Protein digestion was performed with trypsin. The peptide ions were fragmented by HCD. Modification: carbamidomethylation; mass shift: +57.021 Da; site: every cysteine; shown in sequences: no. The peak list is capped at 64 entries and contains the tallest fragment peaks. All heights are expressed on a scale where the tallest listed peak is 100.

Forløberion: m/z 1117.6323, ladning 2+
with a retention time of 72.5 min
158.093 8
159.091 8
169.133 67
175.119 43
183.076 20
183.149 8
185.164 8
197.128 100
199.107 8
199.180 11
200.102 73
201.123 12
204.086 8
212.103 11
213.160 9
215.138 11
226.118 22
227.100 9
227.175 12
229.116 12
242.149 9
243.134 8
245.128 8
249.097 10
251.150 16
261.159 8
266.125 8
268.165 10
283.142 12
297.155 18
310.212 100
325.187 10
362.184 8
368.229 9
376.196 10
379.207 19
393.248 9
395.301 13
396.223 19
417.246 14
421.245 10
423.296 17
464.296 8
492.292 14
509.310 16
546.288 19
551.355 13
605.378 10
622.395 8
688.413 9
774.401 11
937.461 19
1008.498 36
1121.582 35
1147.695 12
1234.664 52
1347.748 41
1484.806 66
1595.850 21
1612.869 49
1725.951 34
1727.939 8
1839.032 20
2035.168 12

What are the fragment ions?
197.128 internal PV | 310.212 internal PVL | 200.102 b2+ | 169.133 internal PV-CO | 1484.806 y12+ | 1234.664 y10+ | 1612.869 y13+ | 175.119 y1+ | 1347.748 y11+ | 1008.498 y8+ | 1121.582 y9+ | 1725.951 y14+ | 226.118 internal QP | 1595.850 y13-NH3+ | 183.076 b2-NH3+ | 1839.032 y15+ | 396.223 b4+ | 937.461 y7+ | 379.207 internal LQH | 546.288 y4+ | 297.155 b3+ | 423.296 internal PVLL | 509.310 b5+ | 251.150 internal HL | 492.292 b9-NH3++ | 417.246 y3+ | 551.355 internal PVLLQ | 2035.168 y17+ | 229.116 internal VE | 227.175 internal LL | 201.123 internal VE-CO | 215.138 internal EI-CO | 199.180 internal LL-CO | 774.401 y6+ | 325.187 internal QPV | 368.229 a4+ | 242.149 internal LQ | 688.413 internal PVLLQH | 213.160 internal VL | 266.125 internal QH | 158.093 y1-NH3+ | 243.134 internal EI | 185.164 internal VL-CO | 622.395 b6+

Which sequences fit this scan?
AQPVLLQHLLLAYVEEIER
Certainty: confident, 99%

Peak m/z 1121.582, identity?
For m/z 1121.582, the assignment is y9+: the last 9 residues (LAYVEEIER), charge 1+.